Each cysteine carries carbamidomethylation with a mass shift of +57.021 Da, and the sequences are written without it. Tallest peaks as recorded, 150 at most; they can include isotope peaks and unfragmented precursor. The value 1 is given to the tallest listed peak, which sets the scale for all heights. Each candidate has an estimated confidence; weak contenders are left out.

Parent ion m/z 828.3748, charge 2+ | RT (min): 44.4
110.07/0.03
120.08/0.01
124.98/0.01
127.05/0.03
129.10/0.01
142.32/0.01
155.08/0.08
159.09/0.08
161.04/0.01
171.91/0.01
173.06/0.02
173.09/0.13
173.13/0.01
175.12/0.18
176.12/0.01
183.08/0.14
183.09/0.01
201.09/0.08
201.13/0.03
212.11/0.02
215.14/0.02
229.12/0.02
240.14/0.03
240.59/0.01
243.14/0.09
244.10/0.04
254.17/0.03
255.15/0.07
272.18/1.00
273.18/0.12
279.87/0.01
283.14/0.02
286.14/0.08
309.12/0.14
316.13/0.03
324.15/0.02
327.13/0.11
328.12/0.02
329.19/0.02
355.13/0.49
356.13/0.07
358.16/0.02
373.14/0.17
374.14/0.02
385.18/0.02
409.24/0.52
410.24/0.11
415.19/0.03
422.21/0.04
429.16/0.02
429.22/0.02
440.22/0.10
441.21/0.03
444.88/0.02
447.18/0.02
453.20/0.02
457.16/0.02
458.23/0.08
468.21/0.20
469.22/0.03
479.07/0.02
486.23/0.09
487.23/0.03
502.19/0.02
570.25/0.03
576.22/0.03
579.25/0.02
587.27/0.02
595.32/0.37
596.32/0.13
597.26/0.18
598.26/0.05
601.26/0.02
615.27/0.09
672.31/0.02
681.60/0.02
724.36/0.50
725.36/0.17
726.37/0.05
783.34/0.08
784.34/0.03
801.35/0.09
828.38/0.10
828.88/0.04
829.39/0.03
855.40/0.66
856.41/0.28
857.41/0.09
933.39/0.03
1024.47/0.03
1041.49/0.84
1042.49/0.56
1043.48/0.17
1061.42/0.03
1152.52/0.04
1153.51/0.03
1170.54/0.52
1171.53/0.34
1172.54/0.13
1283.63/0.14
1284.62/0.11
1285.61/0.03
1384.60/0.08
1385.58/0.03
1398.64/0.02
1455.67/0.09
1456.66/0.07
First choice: EAGDLEWMEWHPR 0.99
Mods: none | Calculated monoisotopic mass: 1654.7198 Da | Share of listed intensity explained: 85% | From protein: Angio-associated migratory cell protein (AAMP, Q13685) | Taxon: Homo sapiens | Measured neutral mass: 1654.735 Da | Residues whose order the peaks leave open: E1-A2
Labelled peaks: imm(H) at 110.07 | imm(W) at 159.09 | int(GD) at 173.06 | a2 at 173.09 | y1 at 175.12 | y1 M+1 at 176.12 | b2-H2O at 183.08 | b2 at 201.09 | int(DL-CO) at 201.13 | int(LE-CO) at 215.14 | int(DL) at 229.12 | int(LE) at 243.14 | int(AGD) at 244.10 | y2-H2O at 254.17 | y2-NH3 at 255.15 | y2 at 272.18 | y2 M+1 at 273.18 | int(GDL) at 286.14 | int(EW) at 316.13 | int(WH) at 324.15 | b4-H2O at 355.13 | b4-H2O M+1 at 356.13 | b4 at 373.14 | b4 M+1 at 374.14 | y3 at 409.24 | y3 M+1 at 410.24 | int(GDLE) at 415.19 | int(EWM-H2O) at 429.16 | int(LEW) at 429.22 | int(EWM) at 447.18 | a5 at 458.23 | b5-H2O at 468.21 | b5-H2O M+1 at 469.22 | b5 at 486.23 | b5 M+1 at 487.23 | int(EWME) at 576.22 | a6 at 587.27 | y4 at 595.32 | y4 M+1 at 596.32 | b6-H2O at 597.26 | b6-H2O M+1 at 598.26 | b6 at 615.27 | y5 at 724.36 | y5 M+1 at 725.36 | y5 M+2 at 726.37 | b7-H2O at 783.34 | b7 at 801.35 | parent++ at 828.38 | parent++ M+1 at 828.88 | y6 at 855.40 | y6 M+1 at 856.41 | y6 M+2 at 857.41 | y7-NH3 at 1024.47 | y7 at 1041.49 | y7 M+1 at 1042.49 | y8-H2O at 1152.52 | y8-NH3 at 1153.51 | y8 at 1170.54 | y8 M+1 at 1171.53 | y8 M+2 at 1172.54 | y10 at 1398.64 | y11 at 1455.67

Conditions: This sample is of Homo sapiens origin. Spectra were acquired by HCD fragmentation.